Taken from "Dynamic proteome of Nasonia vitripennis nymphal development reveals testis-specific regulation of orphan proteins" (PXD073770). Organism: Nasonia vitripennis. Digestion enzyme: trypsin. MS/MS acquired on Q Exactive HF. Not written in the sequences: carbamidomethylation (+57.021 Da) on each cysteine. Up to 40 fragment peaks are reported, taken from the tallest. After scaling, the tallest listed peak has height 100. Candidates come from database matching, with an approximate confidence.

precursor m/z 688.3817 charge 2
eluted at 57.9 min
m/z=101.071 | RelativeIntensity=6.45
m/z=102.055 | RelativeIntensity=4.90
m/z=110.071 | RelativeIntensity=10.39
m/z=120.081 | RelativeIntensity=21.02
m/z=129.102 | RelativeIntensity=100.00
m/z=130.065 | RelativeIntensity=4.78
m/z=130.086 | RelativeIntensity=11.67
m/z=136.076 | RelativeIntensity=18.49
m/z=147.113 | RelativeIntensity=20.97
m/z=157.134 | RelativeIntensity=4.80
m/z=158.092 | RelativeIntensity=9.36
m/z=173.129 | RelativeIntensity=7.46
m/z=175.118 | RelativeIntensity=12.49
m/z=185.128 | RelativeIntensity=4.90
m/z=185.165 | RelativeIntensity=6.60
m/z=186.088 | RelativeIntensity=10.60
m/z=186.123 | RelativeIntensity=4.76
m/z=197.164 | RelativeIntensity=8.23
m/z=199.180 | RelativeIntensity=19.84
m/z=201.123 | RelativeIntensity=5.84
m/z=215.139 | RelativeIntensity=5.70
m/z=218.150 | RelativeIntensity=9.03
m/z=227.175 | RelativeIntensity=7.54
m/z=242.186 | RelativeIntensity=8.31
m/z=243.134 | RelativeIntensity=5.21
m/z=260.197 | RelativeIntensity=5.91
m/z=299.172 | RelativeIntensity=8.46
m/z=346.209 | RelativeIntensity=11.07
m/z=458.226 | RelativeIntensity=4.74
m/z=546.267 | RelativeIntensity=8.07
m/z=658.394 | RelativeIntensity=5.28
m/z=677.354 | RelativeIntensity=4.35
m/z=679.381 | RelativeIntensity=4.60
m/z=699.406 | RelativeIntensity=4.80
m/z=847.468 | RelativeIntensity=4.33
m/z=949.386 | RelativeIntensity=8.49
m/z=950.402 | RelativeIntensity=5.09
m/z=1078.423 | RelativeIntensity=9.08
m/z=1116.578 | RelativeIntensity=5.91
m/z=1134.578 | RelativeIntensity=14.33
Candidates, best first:
1) KITADGLLW(diox)GAAK | 0.90
Elemental formula: C62H102N16O19; Share of listed intensity explained: 46%; Bond coverage: 6 of 12; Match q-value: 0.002; Observed mass: 1374.749 Da; Stretches of unproven order: K1-I2, T3-D5, G6-L7, L8-W9, G10-A11
Annotated peaks:
m/z=101.071 | RelativeIntensity=6.45 | ann=?
m/z=102.055 | RelativeIntensity=4.90 | ann=?
m/z=110.071 | RelativeIntensity=10.39 | ann=?
m/z=120.081 | RelativeIntensity=21.02 | ann=?
m/z=129.102 | RelativeIntensity=100.00 | ann=y1-H2O
m/z=130.065 | RelativeIntensity=4.78 | ann=?
m/z=130.086 | RelativeIntensity=11.67 | ann=y1-NH3
m/z=136.076 | RelativeIntensity=18.49 | ann=?
m/z=147.113 | RelativeIntensity=20.97 | ann=y1
m/z=157.134 | RelativeIntensity=4.80 | ann=?
m/z=158.092 | RelativeIntensity=9.36 | ann=?
m/z=173.129 | RelativeIntensity=7.46 | ann=?
m/z=175.118 | RelativeIntensity=12.49 | ann=?
m/z=185.128 | RelativeIntensity=4.90 | ann=?
m/z=185.165 | RelativeIntensity=6.60 | ann=?
m/z=186.088 | RelativeIntensity=10.60 | ann=?
m/z=186.123 | RelativeIntensity=4.76 | ann=?
m/z=197.164 | RelativeIntensity=8.23 | ann=?
m/z=199.180 | RelativeIntensity=19.84 | ann=?
m/z=201.123 | RelativeIntensity=5.84 | ann=y2-NH3
m/z=215.139 | RelativeIntensity=5.70 | ann=?
m/z=218.150 | RelativeIntensity=9.03 | ann=y2
m/z=227.175 | RelativeIntensity=7.54 | ann=?
m/z=242.186 | RelativeIntensity=8.31 | ann=b2
m/z=243.134 | RelativeIntensity=5.21 | ann=?
m/z=260.197 | RelativeIntensity=5.91 | ann=?
m/z=299.172 | RelativeIntensity=8.46 | ann=?
m/z=346.209 | RelativeIntensity=11.07 | ann=y4
m/z=458.226 | RelativeIntensity=4.74 | ann=?
m/z=546.267 | RelativeIntensity=8.07 | ann=?
m/z=658.394 | RelativeIntensity=5.28 | ann=?
m/z=677.354 | RelativeIntensity=4.35 | ann=?
m/z=679.381 | RelativeIntensity=4.60 | ann=precursor-H2O²⁺
m/z=699.406 | RelativeIntensity=4.80 | ann=b7
m/z=847.468 | RelativeIntensity=4.33 | ann=y8
m/z=949.386 | RelativeIntensity=8.49 | ann=?
m/z=950.402 | RelativeIntensity=5.09 | ann=?
m/z=1078.423 | RelativeIntensity=9.08 | ann=?
m/z=1116.578 | RelativeIntensity=5.91 | ann=y11-H2O
m/z=1134.578 | RelativeIntensity=14.33 | ann=y11